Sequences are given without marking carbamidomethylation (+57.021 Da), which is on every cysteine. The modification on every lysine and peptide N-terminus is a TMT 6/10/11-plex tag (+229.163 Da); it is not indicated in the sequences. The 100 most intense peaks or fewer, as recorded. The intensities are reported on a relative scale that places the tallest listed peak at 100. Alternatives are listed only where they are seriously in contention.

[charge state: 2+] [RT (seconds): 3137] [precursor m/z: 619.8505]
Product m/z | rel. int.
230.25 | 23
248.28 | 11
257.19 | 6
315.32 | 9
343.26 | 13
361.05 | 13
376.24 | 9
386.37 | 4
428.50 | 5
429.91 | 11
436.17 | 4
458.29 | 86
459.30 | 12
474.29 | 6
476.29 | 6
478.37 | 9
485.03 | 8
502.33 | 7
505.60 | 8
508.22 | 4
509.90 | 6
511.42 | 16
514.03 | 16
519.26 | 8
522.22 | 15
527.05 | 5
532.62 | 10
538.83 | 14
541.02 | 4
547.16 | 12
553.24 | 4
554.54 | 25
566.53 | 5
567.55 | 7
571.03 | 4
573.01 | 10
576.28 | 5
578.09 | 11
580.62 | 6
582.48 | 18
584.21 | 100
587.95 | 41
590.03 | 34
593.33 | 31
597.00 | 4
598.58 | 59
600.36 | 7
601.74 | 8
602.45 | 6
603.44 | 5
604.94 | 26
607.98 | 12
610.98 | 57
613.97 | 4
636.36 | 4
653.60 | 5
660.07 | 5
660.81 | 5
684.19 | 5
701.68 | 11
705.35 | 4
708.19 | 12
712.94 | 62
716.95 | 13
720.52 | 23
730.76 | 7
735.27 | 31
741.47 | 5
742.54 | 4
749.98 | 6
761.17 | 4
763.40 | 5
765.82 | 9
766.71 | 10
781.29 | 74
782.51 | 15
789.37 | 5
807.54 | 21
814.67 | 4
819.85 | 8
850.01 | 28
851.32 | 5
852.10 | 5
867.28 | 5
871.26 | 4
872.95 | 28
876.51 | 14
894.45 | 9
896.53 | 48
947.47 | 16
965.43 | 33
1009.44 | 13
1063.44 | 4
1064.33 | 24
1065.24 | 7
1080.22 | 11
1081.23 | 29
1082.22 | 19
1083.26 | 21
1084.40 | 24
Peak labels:
y5: 519.26
y7: 781.29
y8: 896.53
b1: 343.26
b2: 458.29
b4: 720.52
b5: 807.54
b6: 894.45
b7: 965.43
y2-NH3: 257.19
y5-NH3: 502.33
y6-H2O: 600.36
y7-H2O: 763.40
b5-H2O: 789.37
b6-H2O: 876.51
b7-H2O: 947.47
a1: 315.32
a3: 593.33
prec-H2O(2+): 610.98
b2 13C: 459.30
Putative peptide: IDYVSSAVR, 0.99
Formula: C52[13C]4H92N13[15N]O17; Calculated monoisotopic mass: 1237.6869 Da; Backbone bonds with an ion: 6 of 8; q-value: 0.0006; Source protein: GTP-binding protein 8 (GTPBP8, Q8N3Z3); Position in protein: 93-101; Taxon: Homo sapiens; Precursor neutral mass: 1237.686 Da; Order not shown by the fragments: Y3-V4, V8-R9

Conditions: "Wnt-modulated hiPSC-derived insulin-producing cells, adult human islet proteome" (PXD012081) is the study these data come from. Sample from Homo sapiens. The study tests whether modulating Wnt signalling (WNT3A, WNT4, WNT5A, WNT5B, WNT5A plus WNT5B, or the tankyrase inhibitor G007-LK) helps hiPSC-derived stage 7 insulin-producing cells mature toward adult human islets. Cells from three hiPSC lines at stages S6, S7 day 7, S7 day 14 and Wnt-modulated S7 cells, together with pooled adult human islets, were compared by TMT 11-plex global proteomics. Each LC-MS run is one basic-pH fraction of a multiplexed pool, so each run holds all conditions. The sample: run type: fraction series; material: hiPSC-derived pancreatic endocrine cells and adult pancreatic islets (mixed in TMT pool); extract: basic pH reversed-phase peptide fraction. Proteolytic enzyme: trypsin. Measured on Orbitrap Fusion (CID). Expect fragment mass errors of up to 0.5 m/z.